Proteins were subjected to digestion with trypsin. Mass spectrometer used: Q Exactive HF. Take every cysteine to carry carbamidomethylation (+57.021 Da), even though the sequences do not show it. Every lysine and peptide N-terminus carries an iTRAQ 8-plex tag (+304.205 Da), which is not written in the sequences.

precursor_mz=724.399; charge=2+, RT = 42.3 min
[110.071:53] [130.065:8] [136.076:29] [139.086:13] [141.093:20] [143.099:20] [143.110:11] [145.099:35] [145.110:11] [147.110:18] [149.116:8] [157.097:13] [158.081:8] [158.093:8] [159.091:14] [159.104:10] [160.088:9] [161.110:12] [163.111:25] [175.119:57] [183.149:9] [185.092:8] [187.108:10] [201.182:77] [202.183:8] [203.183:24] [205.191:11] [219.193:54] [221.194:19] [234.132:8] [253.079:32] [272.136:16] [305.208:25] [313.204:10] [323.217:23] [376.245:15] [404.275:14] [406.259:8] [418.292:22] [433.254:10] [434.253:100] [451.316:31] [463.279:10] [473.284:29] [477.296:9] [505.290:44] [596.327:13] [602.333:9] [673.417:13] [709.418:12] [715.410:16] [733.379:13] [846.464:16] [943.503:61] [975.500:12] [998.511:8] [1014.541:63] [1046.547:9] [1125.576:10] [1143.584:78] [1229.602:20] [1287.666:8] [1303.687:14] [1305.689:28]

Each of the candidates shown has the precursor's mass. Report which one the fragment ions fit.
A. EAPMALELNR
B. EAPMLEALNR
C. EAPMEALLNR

It's B: EAPMLEALNR.

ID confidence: 99%
Peak assignments: b1 = 434.253, y9 = 1014.541, y8 = 943.503, y1 = 175.119, b2 = 505.290, y4 = 473.284, b5 = 846.464, y6 = 715.410, y2-NH3 = 272.136, b4 = 733.379, b6 = 975.500, y5 = 602.333, b7 = 1046.547, a2 = 477.296, a1 = 406.259, y1-NH3 = 158.093